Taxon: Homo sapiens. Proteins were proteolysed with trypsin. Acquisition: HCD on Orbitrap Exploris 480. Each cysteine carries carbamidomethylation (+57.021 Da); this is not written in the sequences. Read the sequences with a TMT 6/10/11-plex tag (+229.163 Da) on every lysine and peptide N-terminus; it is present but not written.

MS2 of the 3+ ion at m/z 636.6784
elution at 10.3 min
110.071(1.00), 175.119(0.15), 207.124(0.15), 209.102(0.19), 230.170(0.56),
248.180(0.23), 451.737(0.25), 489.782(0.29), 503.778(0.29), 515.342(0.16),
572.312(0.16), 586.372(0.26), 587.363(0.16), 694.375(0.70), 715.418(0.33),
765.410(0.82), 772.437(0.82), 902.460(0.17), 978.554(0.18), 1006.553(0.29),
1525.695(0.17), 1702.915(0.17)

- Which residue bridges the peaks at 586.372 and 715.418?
  Gap: 129.046 | Match: glutamate (E) | Residue mass: 129.043

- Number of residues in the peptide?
  14 residues in total.

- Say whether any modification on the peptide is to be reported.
  No modifications to list.

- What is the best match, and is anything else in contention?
  1. VSVAEGPHHAGCTK | 99%

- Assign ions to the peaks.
  m/z 110.071: imm(H)
m/z 765.410: y5
m/z 772.437: b6
m/z 694.375: y4
m/z 230.170: cleaved tag
m/z 715.418: b5
m/z 503.778: b8^2
m/z 1006.553: b8
m/z 586.372: b4
m/z 451.737: y6^2
m/z 209.102: int. HA
m/z 978.554: a8
m/z 902.460: y6
m/z 515.342: b3
m/z 572.312: b9^2

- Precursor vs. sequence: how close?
  Error +2.3 ppm vs. calculated m/z 636.6769.

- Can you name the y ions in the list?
  y4, y5 and y6.

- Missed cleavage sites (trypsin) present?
  Zero missed sites.

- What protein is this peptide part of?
  Papilin (PAPLN, O95428), residues 670 to 683.